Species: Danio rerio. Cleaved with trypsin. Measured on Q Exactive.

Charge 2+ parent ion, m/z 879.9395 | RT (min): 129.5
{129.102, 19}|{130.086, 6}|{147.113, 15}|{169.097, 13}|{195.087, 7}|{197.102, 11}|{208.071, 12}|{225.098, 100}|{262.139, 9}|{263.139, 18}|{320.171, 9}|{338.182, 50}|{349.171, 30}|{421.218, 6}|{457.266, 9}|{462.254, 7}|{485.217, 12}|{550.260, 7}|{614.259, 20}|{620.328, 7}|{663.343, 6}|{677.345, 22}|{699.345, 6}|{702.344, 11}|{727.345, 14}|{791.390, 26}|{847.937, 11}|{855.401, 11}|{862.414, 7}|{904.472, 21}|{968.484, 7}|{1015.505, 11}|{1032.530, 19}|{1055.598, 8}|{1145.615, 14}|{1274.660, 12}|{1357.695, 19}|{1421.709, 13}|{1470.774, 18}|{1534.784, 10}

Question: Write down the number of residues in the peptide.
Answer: Peptide length = 16 residues.

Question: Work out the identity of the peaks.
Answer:
- 129.102: y1-H2O+
- 130.086: y1-NH3+
- 147.113: y1+
- 197.102: a2+
- 225.098: b2+
- 262.139: y2+
- 320.171: b3-H2O+
- 338.182: b3+
- 349.171: y3+
- 421.218: b4-CH4SO+
- 462.254: y4+
- 485.217: b4+
- 550.260: b5-CH4SO+
- 614.259: b5+
- 620.328: y6+
- 663.343: b6-CH4SO+
- 677.345: y7+
- 699.345: a6+
- 702.344: y13-H2O++
- 727.345: b6+
- 791.390: y8+
- 847.937: prec-CH4SO++
- 855.401: b7+
- 904.472: y9+
- 968.484: b8+
- 1015.505: y10-NH3+
- 1032.530: y10+
- 1145.615: y11+
- 1274.660: y12+
- 1357.695: y13-CH4SO+
- 1470.774: y14-CH4SO+
- 1534.784: y14+

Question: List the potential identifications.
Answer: SHLM(ox)EIQLNGGTISDK
Confidence: confident
Competing matches: none in contention

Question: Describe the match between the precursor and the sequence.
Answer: Computed m/z 879.9382, giving +1.5 ppm error.

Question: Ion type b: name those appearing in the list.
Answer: b2, b3, b4, b5, b6, b7 and b8.

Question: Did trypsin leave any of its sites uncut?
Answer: None.